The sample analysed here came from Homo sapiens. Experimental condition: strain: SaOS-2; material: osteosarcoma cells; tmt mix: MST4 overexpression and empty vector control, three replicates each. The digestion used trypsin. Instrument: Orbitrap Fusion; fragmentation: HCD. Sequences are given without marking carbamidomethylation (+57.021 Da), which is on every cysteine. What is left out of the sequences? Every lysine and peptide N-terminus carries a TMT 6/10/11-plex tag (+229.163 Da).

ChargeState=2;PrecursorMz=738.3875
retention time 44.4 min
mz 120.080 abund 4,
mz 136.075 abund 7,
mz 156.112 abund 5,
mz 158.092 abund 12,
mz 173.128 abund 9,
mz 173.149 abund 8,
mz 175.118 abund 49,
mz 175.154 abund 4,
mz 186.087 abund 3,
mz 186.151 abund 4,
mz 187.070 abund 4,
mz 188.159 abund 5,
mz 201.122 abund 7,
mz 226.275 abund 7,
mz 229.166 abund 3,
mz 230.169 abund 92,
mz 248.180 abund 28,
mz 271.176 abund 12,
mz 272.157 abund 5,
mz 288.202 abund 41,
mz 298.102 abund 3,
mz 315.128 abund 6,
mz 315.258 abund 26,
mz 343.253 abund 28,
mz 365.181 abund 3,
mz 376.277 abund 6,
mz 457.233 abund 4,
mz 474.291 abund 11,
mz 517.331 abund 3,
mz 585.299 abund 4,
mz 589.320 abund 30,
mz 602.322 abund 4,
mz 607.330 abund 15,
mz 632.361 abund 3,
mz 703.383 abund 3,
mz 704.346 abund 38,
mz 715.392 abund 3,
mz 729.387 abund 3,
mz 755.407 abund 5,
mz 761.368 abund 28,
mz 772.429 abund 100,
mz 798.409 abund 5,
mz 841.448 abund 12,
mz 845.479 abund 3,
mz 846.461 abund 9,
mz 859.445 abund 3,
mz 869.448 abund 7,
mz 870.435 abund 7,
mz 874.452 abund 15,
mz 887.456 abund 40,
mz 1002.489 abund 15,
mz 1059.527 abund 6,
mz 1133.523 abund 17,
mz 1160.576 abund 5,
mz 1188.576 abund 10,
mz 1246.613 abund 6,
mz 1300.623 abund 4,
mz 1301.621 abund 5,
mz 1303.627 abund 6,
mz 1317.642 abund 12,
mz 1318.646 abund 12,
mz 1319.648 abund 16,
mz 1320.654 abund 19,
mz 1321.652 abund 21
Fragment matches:
  158.092 y(1)-NH3
  175.118 y(1)
  186.087 int. QG
  187.070 int. GE
  230.169 intact tag
  271.176 y(2)-NH3
  288.202 y(2)
  315.128 int. QGE
  315.258 a(1)
  343.253 b(1)
  474.291 b(2)
  585.299 y(5)-NH3
  589.320 b(3)
  602.322 y(5)
  704.346 b(4)
  729.387 precursor-H2O^2
  755.407 y(7)-NH3
  761.368 b(5)
  772.429 y(7)
  846.461 a(6)
  869.448 y(8)-H2O
  870.435 y(8)-NH3
  874.452 b(6)
  887.456 y(8)
  1002.489 y(9)
  1059.527 b(8)
  1133.523 y(10)
  1160.576 a(9)
  1188.576 b(9)
Proposed sequence: IMDN(+0.98)GIQGELR - confident, 99%
Chemical formula: C59[13C]4H107N16[15N]O21S; Monoisotopic mass: 1474.7653 Da; Explained intensity: 70%; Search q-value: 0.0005